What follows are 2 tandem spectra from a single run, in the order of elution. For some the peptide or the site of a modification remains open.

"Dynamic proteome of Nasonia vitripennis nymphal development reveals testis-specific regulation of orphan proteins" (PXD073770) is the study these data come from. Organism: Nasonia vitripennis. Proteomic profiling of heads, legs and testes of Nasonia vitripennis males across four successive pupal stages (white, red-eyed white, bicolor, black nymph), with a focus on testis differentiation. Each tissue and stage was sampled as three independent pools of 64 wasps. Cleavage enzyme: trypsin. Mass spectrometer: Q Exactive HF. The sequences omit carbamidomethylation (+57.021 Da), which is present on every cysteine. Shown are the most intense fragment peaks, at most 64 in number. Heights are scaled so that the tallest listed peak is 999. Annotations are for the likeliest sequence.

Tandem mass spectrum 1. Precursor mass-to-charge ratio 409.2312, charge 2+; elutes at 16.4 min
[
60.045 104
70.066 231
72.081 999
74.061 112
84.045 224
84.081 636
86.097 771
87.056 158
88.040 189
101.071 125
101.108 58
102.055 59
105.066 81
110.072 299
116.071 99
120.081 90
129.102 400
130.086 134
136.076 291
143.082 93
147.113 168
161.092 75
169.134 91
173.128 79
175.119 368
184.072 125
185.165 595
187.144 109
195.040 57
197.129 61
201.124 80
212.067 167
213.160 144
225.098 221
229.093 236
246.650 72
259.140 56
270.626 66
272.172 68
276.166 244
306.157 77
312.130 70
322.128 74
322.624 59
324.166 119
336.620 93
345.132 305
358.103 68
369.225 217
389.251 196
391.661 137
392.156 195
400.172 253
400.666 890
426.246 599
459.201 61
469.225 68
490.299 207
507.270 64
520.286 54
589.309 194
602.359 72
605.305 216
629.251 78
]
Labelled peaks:
276.17 → y2 +RT
389.25 → y3 +L
201.12 → b2 +SI
102.06 → y1-H2O
259.14 → y2-NH3
60.05 → a1
173.13 → a2
74.06 → imm(T)
86.10 → imm(L/I)
87.06 → imm(N)
Possible peptides:
1. SINNLRT, tentative, 45%
Observed mass: 816.448 Da
Another precursor seems to contribute: NNYGPPR, 2+, precursor 409.20. Ions: y1 175.12, b2 229.09, y2 272.17, y3 369.23, b3 392.16, y4 426.25, y5 589.31

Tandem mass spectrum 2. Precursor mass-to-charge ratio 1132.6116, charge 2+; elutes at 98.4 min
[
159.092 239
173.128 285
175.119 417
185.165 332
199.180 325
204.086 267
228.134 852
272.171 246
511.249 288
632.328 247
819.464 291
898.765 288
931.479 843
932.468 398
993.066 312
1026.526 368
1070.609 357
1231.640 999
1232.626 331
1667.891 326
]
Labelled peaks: none made
Possible peptides: no reliable match
Observed mass: 2263.209 Da